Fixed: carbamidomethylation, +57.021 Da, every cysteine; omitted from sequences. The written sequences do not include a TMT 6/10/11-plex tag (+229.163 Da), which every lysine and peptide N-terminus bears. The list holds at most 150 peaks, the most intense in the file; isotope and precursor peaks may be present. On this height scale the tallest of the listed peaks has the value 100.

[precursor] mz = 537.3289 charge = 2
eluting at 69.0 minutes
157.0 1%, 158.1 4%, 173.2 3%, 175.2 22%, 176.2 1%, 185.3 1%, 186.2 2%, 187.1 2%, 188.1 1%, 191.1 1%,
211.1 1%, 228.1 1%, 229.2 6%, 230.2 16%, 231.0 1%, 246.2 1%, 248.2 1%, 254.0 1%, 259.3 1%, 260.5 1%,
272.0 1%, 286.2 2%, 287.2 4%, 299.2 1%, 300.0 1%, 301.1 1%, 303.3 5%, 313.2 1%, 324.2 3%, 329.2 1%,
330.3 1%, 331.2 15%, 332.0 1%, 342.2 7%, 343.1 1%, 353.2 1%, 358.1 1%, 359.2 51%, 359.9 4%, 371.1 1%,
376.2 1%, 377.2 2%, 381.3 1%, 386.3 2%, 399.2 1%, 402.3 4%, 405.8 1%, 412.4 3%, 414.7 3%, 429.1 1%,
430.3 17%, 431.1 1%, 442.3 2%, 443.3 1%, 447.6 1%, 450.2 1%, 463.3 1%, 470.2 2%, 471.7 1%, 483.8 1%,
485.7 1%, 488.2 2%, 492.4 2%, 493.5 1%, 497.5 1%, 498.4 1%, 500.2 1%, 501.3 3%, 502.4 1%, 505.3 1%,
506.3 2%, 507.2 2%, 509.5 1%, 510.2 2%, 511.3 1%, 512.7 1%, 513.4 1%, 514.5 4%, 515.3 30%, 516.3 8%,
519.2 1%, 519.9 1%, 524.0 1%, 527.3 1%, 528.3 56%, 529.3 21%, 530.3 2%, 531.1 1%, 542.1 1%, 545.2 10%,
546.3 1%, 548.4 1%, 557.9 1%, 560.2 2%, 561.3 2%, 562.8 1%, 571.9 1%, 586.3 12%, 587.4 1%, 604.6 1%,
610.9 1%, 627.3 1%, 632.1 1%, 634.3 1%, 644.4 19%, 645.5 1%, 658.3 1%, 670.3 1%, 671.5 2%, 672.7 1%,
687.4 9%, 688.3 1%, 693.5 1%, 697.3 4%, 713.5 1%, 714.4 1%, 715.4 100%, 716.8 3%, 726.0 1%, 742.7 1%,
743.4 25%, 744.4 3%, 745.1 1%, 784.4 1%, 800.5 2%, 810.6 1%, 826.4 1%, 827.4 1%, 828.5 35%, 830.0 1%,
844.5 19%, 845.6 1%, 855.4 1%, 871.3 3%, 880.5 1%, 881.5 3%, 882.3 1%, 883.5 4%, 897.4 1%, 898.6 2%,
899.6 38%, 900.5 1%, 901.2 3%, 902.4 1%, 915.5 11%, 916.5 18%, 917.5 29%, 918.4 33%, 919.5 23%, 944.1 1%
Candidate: TVVGELAR
Estimated confidence: firm
Modified residues: only the fixed ones
Molecular formula: C44[13C]4H85N12[15N]O14
Calculated monoisotopic mass: 1072.6443 Da
Precursor error: -1.0 ppm
Cleavages seen: 7 of 7
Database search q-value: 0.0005
From protein: Xaa-Pro dipeptidase (PAPYR_15, A0ABQ8V168)
Location: 139-146
Precursor neutral mass: 1072.643 Da
Fragment assignments: 175.2 -> y1 +R; 359.2 -> y3 +LA; 545.2 -> y5 +GE; 644.4 -> y6 +V; 743.4 -> y7 +V; 331.2 -> b1 +T; 430.3 -> b2 +V; 529.3 -> b3 +V; 586.3 -> b4 +G; 715.4 -> b5 +E; 828.5 -> b6 +L; 899.6 -> b7 +A; 158.1 -> y1-NH3; 229.2 -> y2-NH3; 342.2 -> y3-NH3; 697.3 -> b5-H2O; 881.5 -> b7-H2O; 303.3 -> a1; 402.3 -> a2; 501.3 -> a3; 687.4 -> a5; 800.5 -> a6; 528.3 -> parent-H2O++; 431.1 -> b2 M+1; 530.3 -> b3 M+1; 546.3 -> y5 M+1; 587.4 -> b4 M+1; 645.5 -> y6 M+1; 744.4 -> y7 M+1; 882.3 -> b7-H2O M+1; 900.5 -> b7 M+1

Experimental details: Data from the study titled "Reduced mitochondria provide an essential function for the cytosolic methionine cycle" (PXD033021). The sample derives from Paratrimastix pyriformis. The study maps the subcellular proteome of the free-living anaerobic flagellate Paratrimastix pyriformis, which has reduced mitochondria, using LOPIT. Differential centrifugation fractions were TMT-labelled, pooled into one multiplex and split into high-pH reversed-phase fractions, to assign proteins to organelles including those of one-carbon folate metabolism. Digestion protease: trypsin. Acquisition details: instrument Orbitrap Fusion, fragmentation CID. The fragment scans are low resolution (about ±0.5 m/z).